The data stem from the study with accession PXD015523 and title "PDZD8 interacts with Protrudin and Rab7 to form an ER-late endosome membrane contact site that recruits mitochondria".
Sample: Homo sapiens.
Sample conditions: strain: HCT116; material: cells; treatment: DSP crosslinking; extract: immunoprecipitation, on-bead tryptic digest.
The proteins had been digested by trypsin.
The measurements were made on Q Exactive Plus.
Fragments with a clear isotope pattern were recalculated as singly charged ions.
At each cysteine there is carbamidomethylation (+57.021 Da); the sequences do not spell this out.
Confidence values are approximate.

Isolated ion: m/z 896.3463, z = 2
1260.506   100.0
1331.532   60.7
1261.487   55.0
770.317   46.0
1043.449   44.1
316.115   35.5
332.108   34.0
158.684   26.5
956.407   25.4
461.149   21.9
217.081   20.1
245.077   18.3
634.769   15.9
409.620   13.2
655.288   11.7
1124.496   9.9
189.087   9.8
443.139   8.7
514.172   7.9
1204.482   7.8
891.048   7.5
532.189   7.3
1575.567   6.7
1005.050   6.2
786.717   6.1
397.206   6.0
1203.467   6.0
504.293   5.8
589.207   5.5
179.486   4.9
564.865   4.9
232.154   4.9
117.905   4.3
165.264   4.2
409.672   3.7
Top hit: SEDEAGCSSVDEESYK
Conf.: near certain, 99%
Modifications: only the fixed ones; Elemental formula: C70H106N18O35S; Calculated mass: 1790.6789 Da; Share of listed intensity explained: 71%; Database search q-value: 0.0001; From protein: Arginine/serine-rich coiled-coil protein 2 (RSRC2, Q7L4I2); Measured neutral mass: 1790.678 Da
Fragment matches: 397.21: y3+, 655.29: y5+, 770.32: y6+, 956.41: y8+, 1043.45: y9+, 1203.47: y10+, 1260.51: y11+, 1331.53: y12+, 217.08: b2+, 332.11: b3+, 461.15: b4+, 532.19: b5+, 589.21: b6+, 443.14: b4-H2O+, 514.17: b5-H2O+, 189.09: a2+, 245.08: internal ED, 316.12: internal DEA